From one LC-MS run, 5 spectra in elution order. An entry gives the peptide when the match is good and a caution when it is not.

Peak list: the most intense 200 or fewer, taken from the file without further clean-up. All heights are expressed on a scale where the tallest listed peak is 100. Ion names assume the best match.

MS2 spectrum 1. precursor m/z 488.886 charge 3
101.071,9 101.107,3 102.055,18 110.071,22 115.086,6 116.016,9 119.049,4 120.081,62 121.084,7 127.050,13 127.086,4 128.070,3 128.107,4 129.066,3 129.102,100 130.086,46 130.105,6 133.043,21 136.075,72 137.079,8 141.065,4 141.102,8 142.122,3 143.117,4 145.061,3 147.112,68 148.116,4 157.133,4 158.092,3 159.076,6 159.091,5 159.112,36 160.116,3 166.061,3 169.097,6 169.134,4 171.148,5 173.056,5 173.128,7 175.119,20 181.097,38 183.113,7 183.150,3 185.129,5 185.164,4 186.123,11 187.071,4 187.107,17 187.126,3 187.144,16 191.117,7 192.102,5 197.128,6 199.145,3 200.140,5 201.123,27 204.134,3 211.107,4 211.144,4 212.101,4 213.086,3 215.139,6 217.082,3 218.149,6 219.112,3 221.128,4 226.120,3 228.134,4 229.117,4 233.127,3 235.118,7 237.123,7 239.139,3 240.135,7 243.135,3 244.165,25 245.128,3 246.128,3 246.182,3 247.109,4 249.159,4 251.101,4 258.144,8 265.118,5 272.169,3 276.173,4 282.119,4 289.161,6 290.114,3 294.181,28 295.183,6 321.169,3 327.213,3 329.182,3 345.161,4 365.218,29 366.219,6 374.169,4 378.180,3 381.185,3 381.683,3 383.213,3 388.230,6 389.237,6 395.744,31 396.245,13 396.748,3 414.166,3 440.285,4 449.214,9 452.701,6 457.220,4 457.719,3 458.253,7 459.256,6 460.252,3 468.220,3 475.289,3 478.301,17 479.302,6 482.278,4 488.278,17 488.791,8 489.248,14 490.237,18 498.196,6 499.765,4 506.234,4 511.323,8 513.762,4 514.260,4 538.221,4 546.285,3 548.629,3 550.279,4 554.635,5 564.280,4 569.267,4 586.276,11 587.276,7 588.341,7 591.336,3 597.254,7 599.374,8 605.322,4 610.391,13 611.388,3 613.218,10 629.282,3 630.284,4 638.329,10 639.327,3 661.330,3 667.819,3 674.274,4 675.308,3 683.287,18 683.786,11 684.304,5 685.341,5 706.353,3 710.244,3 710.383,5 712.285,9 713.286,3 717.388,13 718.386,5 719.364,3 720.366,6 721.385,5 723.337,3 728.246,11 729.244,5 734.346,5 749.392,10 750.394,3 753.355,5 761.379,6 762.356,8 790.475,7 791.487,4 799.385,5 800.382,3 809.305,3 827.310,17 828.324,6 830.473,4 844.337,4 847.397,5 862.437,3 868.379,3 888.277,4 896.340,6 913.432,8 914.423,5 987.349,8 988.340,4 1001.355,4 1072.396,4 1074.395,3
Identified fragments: y1 147.112; y2 294.181; y3 365.218; y3^2+ 183.113; y4 478.301; y5 638.329; y6 753.355; y7 868.379; y11^2+ 683.287; b2 187.107; b3 381.185; b4 468.220; b5 597.254; b6 712.285; b7 827.310; b7^2+ 414.166; b8 987.349; y1-H2O 129.102; y1-NH3 130.086; y11-H2O^2+ 674.274; b2-H2O 169.097; b7-H2O 809.305; a2 159.112; a5 569.267; int. C(cam)LA 345.161; int. SH(cam)SE 498.196; imm(K) 101.107; imm(E) 102.055; imm(H) 110.071; imm(F) 120.081; imm(C(cam)) 133.043; imm(F) M+1 121.084; y1-H2O M+1 130.105; y1 M+1 148.116; a2 M+1 160.116; y2 M+1 295.183; y3 M+1 366.219; y4 M+1 479.302; y5 M+1 639.327; y11^2+ M+1 683.786; b6 M+1 713.286
Possible sequences:
#1 VSH(cam)SEDDC(cam)LAFK	35%
#2 VSHSE(cam)DDC(cam)LAFK	25%
#3 VSHSED(cam)DC(cam)LAFK	15%

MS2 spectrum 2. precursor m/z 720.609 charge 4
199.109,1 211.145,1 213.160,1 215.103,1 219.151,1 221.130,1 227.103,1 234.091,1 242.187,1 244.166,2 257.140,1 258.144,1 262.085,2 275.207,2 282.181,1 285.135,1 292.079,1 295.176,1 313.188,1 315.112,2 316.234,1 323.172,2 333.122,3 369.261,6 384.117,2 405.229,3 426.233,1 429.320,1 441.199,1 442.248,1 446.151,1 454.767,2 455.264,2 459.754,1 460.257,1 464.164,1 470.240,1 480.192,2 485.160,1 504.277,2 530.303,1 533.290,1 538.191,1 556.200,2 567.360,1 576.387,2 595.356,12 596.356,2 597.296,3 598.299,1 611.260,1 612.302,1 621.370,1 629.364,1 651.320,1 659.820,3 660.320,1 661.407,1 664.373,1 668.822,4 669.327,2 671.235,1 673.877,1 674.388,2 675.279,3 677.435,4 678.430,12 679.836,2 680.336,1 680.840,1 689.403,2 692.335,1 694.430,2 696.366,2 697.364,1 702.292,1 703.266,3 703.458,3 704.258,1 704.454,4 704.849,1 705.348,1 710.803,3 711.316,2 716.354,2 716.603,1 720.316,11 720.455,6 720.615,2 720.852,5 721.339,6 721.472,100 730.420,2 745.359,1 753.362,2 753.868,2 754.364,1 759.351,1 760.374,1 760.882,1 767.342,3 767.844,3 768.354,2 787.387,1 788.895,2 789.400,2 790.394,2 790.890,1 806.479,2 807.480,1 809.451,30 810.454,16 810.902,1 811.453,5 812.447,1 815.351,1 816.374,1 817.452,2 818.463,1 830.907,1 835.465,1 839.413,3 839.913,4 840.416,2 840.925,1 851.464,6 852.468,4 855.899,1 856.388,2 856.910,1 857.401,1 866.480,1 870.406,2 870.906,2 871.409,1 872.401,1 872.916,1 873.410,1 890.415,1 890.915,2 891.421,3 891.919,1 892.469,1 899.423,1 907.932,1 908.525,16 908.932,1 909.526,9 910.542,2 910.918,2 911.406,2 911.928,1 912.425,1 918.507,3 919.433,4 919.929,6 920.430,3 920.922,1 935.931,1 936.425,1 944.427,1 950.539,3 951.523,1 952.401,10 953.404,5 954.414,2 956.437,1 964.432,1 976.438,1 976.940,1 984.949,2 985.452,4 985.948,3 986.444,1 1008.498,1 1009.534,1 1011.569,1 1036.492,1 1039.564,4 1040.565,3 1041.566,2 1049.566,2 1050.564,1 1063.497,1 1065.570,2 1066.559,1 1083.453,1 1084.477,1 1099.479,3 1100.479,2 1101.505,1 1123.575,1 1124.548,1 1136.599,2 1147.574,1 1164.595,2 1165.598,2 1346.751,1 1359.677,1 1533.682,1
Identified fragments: y4 504.277; y5 689.403; y6 817.452; y7 918.507; y7^2+ 459.754; y8 1065.570; y8^2+ 533.290; y9 1136.599; y11 1346.751; y11^2+ 673.877; y12^2+ 730.420; b10 1083.453; b12^2+ 675.279; b13^2+ 710.803; b14 1533.682; b14^2+ 767.342; b16^2+ 872.401; b17^2+ 907.932; b13-NH3^2+ 702.292; b17-NH3^2+ 899.423; parent-NH3^4+ 716.354; parent^4+ 720.615; y7^2+ M+1 460.257; parent-NH3^4+ M+1 716.603; b14^2+ M+1 767.844
Possible sequences:
#1 KGDTFSC(cam)MVGHEALPLAFTQK(cam)TIDR	40%

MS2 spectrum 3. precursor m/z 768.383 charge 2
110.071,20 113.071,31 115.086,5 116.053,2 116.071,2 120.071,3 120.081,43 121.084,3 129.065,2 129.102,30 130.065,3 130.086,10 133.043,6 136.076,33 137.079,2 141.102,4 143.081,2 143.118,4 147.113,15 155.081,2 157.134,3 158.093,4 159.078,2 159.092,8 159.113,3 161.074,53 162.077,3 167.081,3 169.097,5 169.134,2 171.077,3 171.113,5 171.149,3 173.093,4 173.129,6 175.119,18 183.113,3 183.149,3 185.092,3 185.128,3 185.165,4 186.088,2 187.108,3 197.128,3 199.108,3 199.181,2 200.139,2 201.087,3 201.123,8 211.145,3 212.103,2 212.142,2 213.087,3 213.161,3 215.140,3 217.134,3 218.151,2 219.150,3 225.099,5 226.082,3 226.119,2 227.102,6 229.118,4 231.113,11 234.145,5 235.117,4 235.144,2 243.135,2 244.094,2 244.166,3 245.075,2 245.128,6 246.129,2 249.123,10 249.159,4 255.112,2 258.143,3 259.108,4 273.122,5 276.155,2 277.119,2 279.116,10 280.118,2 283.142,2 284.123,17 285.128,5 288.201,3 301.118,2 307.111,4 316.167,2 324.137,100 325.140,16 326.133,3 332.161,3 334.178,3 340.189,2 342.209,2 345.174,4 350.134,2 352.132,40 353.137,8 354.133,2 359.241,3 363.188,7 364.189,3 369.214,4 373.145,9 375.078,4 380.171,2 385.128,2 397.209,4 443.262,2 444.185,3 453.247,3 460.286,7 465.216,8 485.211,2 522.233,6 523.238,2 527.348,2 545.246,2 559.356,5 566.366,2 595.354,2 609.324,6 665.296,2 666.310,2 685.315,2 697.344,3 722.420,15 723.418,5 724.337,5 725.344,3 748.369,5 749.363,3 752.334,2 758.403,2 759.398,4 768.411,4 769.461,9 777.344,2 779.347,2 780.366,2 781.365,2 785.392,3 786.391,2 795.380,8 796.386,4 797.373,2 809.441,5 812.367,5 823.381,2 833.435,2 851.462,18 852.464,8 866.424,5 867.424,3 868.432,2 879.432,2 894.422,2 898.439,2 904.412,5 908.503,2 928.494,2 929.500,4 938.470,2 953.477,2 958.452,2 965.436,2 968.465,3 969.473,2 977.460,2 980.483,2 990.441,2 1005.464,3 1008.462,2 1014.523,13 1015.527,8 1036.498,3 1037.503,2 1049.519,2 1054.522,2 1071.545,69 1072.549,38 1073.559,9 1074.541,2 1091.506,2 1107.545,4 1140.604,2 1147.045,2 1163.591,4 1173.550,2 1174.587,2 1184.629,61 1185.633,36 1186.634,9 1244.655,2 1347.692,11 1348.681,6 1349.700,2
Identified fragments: y1 175.119; y2 288.201; y3 359.241; y4 460.286; y5 559.356; y6 722.420; y7 851.462; y8 1014.523; y9 1071.545; y10 1184.629; y11 1347.692; b2 352.132; b3 465.216; b4 522.233; y1-NH3 158.093; y3-NH3 342.209; y4-NH3 443.262; y9-NH3 1054.522; a1 161.074; a2 324.137; int. LG-CO 143.118; int. TA-H2O 155.081; int. AI-CO 157.134; int. LG 171.113; int. TA 173.093; int. VT-CO 173.129; int. VT-H2O 183.113; int. AI 185.128; int. VT 201.123; int. YLG 334.178; int. GYE 350.134; imm(Y) 136.076; imm(Y) M+1 137.079; a1 M+1 162.077; a2 M+1 325.140; b2 M+1 353.137; b4 M+1 523.238; y6 M+1 723.418; y7 M+1 852.464; y8 M+1 1015.527; y9 M+1 1072.549; y9 M+2 1073.559; y10 M+1 1185.633; y10 M+2 1186.634
Possible sequences:
#1 (cam)-MYLGYEYVTAIR	65%
#2 M(cam)YLGYEYVTAIR	25%
Protein's organism: Homo sapiens

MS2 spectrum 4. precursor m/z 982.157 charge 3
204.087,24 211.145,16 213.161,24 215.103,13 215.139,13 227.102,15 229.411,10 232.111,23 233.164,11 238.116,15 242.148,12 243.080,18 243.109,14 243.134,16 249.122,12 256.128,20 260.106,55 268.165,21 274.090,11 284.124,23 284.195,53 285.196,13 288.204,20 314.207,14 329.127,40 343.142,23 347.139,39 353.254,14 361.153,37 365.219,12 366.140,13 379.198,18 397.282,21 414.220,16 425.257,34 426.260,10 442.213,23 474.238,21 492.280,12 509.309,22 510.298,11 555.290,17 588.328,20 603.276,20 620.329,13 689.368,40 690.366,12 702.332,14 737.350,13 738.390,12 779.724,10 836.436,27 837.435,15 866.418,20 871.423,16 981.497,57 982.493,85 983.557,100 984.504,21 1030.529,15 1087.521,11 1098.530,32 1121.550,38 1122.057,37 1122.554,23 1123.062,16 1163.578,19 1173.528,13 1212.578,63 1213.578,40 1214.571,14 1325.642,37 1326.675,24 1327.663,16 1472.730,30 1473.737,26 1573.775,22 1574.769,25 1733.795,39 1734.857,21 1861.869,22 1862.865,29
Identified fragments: y2 288.204; y3 425.257; y4 588.328; y5 689.368; y6 836.436; y8 1098.530; y9 1212.578; y10 1325.642; y11 1472.730; y12 1573.775; y13 1733.795; y14 1861.869; y18^2+ 1121.550; b2 260.106; b3 347.139; b3-H2O 329.127; b4-H2O 442.213; b5-H2O 555.290; a2 232.111; int. PL 211.145; int. LE-CO 215.139; int. EP 227.102; int. LQ 242.148; int. LE 243.134; int. TF 249.122; int. PLG 268.165; int. LGL 284.195; int. SLL 314.207; int. C(cam)SL-H2O 343.142; int. C(cam)SL 361.153; int. C(cam)SLL 474.238; int. PLGLQ 509.309; int. LGL M+1 285.196; y3 M+1 426.260; y5 M+1 690.366; y6 M+1 837.435; y18^2+ M+1 1122.057; y18^2+ M+2 1122.554; y18^2+ M+3 1123.062; y9 M+1 1213.578; y9 M+2 1214.571; y11 M+1 1473.737; y12 M+1 1574.769; y14 M+1 1862.865
Possible sequences:
#1 VC(cam)SLLEPLGLQC(cam)TFINDFFTYHIR with an M+1 precursor	99%
Protein's organism: Homo sapiens

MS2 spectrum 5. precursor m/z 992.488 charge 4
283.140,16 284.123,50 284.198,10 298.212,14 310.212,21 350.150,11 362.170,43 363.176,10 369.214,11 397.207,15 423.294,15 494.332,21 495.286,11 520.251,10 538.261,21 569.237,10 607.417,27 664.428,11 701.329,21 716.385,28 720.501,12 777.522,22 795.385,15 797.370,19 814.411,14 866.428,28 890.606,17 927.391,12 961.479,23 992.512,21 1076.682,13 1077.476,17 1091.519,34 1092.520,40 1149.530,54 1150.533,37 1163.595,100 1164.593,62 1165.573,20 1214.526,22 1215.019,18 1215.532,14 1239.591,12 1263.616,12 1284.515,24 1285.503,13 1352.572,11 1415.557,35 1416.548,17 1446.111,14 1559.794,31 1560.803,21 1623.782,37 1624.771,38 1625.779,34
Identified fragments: y5 716.385; y8 1091.519; y17^2+ 1077.476; y19^2+ 1214.526; y21^2+ 1352.572; b3 283.140; b5 495.286; b22-NH3^2+ 1263.616; y8 M+1 1092.520; y19^2+ M+1 1215.019
Possible sequences:
#1 NAPVLLALLGIWYINC(cam)FGC(cam)ETHAM(ox)LPYDQYLHR with an M+2 precursor	40%
#2 NAPVLLALLGIWYIN(deam)C(cam)FGC(cam)ETHAM(ox)LPYDQYLHR with an M+1 precursor	10%
#3 N(deam)APVLLALLGIWYINC(cam)FGC(cam)ETHAM(ox)LPYDQYLHR with an M+1 precursor	5%

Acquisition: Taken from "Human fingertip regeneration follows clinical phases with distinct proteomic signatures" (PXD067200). Derived from Homo sapiens. Recorded for this sample: material: wound fluid; clinical group: fingertip amputation wound; treatment: silicone finger cap. Proteolysis: trypsin. Source instrument: Q Exactive HF.